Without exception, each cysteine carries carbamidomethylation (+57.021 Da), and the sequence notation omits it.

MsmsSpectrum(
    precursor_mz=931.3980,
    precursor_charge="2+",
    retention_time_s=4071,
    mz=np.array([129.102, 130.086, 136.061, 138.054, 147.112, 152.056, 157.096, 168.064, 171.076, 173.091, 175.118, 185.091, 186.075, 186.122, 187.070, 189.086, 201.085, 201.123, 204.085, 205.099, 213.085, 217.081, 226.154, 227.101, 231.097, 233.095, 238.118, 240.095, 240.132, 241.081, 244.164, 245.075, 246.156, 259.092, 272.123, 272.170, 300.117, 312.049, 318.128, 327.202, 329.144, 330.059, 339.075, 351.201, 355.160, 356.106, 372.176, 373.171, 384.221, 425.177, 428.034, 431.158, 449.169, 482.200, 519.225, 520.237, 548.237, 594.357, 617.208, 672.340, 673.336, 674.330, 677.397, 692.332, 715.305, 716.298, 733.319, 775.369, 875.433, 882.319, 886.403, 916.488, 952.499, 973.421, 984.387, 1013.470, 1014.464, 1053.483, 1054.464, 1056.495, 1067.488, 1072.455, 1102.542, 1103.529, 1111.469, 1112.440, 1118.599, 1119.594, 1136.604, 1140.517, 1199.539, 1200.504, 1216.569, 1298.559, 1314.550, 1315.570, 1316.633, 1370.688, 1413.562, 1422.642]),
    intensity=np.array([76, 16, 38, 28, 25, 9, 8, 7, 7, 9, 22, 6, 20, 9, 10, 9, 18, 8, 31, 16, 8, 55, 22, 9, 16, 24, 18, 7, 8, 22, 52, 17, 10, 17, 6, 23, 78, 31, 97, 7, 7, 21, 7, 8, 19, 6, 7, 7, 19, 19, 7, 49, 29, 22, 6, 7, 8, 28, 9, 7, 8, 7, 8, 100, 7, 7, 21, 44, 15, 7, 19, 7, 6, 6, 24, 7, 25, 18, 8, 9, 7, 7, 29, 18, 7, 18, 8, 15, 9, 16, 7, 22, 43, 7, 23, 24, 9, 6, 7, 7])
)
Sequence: SETMVNAQQT[+79.9663]PLGT[+79.9663]PK
Reliability: 99%
PTMs: phosphorylation on T10 and phosphorylation on T14
Molecular formula: C71H122N20O32P2S
Bonds covered: 11 of 15
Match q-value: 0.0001
Precursor neutral mass: 1860.781 Da
Order not fixed by the main ion series: S1-E2, Q8-T10, P11-L12
Fragment assignments: y6+ 692.332, b3+ 318.128, b3-H2O+ 300.117, y1-H2O+ 129.102, b2+ 217.081, y2+ 244.164, b4-H2O+ 431.158, y7-H3PO4+ 775.369, y11-H3PO4+ 1216.569, b4+ 449.169, y6-H3PO4+ 594.357, y1+ 147.112, internal TM 233.095, y8-NH3+ 984.387, y11+ 1314.550, y2-H2O+ 226.154, y4+ 482.200, y10+ 1200.504, b7+ 733.319, y3+ 425.177, y4-H3PO4+ 384.221, y9-NH3+ 1112.440, internal TM-CO 205.099, y1-NH3+ 130.086, internal ET 231.097, a2+ 189.086, internal ET-H2O 213.085, b5+ 548.237, b7-NH3+ 716.298, y3-H3PO4+ 327.202, b7-H2O+ 715.305, y6-H2O+ 674.330, y9-H2O+ 1111.469, b10-H3PO4+ 1072.455

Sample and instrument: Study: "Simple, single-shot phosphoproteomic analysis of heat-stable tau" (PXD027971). The study's record names Macaca mulatta and Rattus norvegicus. The proteins had been digested by trypsin. Mass spectrometer used: Q Exactive.